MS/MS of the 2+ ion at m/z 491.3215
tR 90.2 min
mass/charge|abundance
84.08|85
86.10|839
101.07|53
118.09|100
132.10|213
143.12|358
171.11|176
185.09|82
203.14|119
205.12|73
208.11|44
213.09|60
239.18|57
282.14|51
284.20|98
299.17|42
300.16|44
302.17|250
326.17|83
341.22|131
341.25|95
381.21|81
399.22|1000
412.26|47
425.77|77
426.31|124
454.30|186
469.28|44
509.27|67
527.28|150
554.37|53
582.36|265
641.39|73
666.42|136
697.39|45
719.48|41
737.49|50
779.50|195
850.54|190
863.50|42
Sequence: KLVPDLLAI - 50%; alternatively VLKLPDIAL - 45%
Labelled peaks for the leading candidate: imm. K-NH3 84.08; imm. L/I 86.10; y1 132.10; y2 203.14; int(PDL) 326.17; b3 341.25; b8(2+) 425.77; y6 641.39; b6 666.42; b7 779.50; b8 850.54
Further peaks fit a co-eluting peptide: GILGIQPPSV/2 at m/z 490.79, with y1 118.09; b2 171.11; y2 205.12; b3 284.20; y3 302.17; b4 341.22; y4 399.22; b5 454.30; y5 527.28; b6 582.36; y7 697.39; b9 863.50

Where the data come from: Material from Homo sapiens was analysed. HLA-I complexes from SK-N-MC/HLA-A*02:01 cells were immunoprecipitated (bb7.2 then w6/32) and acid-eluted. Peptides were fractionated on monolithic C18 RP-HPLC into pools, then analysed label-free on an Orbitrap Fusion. These are peptides measured without any protease digest. MS2 spectra: HCD, acquired on Orbitrap Fusion.